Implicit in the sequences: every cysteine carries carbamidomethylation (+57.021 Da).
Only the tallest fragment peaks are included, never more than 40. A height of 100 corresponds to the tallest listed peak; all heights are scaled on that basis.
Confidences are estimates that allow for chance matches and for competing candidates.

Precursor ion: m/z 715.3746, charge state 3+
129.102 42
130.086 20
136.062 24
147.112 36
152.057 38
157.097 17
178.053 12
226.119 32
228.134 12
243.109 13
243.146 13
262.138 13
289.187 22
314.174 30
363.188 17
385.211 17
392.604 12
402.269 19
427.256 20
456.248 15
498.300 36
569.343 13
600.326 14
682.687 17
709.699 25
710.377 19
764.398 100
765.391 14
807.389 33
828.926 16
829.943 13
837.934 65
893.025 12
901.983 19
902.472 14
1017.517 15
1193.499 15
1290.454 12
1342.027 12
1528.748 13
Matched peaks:
- a2, 129.102
- y1-NH3, 130.086
- y1, 147.112
- b2, 157.097
- internal QP, 226.119
- b3, 228.134
- internal GAN, 243.109
- internal NK, 243.146
- y2, 262.138
- y3, 363.188
- internal PIGTS, 456.248
- b6-NH3, 600.326
- prec-NH3^3+, 709.699
- y14^2+, 764.398
- y8, 807.389
- y15-H2O^2+, 828.926
- y15^2+, 837.934
- y16^2+, 901.983
- y9-H2O, 902.472
- y10, 1017.517
Call: VGANKFPERQPIGTSAQTDK, 99%
Modifications: none
Mass error: -0.1 ppm
Share of listed intensity explained: 59%
Source protein: Aquaporin PIP1-3 (PIP1-3, Q08733)
Residues: 10-29
Residues whose order the peaks leave open: V1-G2, P7-Q10, P11-I12, G13-Q17

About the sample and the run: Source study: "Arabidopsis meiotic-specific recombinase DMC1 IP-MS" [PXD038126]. The biological material was derived from Arabidopsis thaliana. The study searched for regulators of the meiotic recombinase DMC1 stability in Arabidopsis by anti-FLAG immunoprecipitation-mass spectrometry of DMC1-FLAG transgenic plants, with empty-vector (FLAG) plants used to remove background interactors. Candidate interactors were analysed for GO enrichment and DMC1 ubiquitination sites were mapped. Recorded for this sample: treatment: anti-FLAG immunoprecipitation. The enzyme used for digestion was trypsin. Peptides were fragmented with HCD and the spectra were recorded on Orbitrap Fusion Lumos.